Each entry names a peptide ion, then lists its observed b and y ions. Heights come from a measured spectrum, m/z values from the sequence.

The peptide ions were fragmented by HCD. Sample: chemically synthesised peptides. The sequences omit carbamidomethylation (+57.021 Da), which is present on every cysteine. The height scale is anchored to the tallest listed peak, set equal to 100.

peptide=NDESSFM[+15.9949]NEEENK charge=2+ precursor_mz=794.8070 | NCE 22
147.1128 16 y1
230.0771 77 b2
261.1557 34 y2
359.1198 60 b3
390.1983 25 y3
446.1518 33 b4
519.2409 32 y4
528.7188 4 y8²⁺
533.1838 6 b5
572.2348 6 y9²⁺
615.7508 9 y10²⁺
648.2835 12 y5
680.2721 38 y11²⁺
737.7856 19 y12²⁺
762.3264 39 y6
827.2876 16 b7
909.3618 50 y7
941.3306 4 b8
1056.4303 53 y8
1070.3732 14 b9
1143.4623 72 y9
1199.4158 10 b10
1230.4943 100 y10
1328.4584 13 b11
1359.5369 29 y11
1442.5012 8 b12

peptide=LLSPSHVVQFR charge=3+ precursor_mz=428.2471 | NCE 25
227.1754 12 b2
314.2074 1 b3
393.2245 9 y6²⁺
436.7405 8 y7²⁺
450.2459 3 y3
485.2669 24 y8²⁺
528.7829 100 y9²⁺
549.3143 10 y4
585.3250 16 y10²⁺
648.3828 7 y5
785.4417 3 y6
872.4737 4 y7

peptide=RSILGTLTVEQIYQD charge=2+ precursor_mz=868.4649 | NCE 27
262.1034 56 y2
357.2245 11 b3
425.1667 59 y3
470.3085 9 b4
535.8138 28 b10²⁺
538.2507 9 y4
599.8431 55 b11²⁺
628.3777 14 b6
656.3852 31 b12²⁺
666.3093 9 y5
741.4617 28 b7
795.3519 8 y6
842.5094 28 b8
941.5778 55 b9
1070.6205 33 b10
1198.6790 72 b11
1311.7631 100 b12
1474.8264 50 b13

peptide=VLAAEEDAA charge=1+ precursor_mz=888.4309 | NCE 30
161.0921 6 y2
213.1598 61 b2
276.1190 8 y3
284.1969 100 b3
355.2340 38 b4
405.1616 10 y4
484.2766 23 b5
534.2042 9 y5
613.3192 10 b6
728.3461 39 b7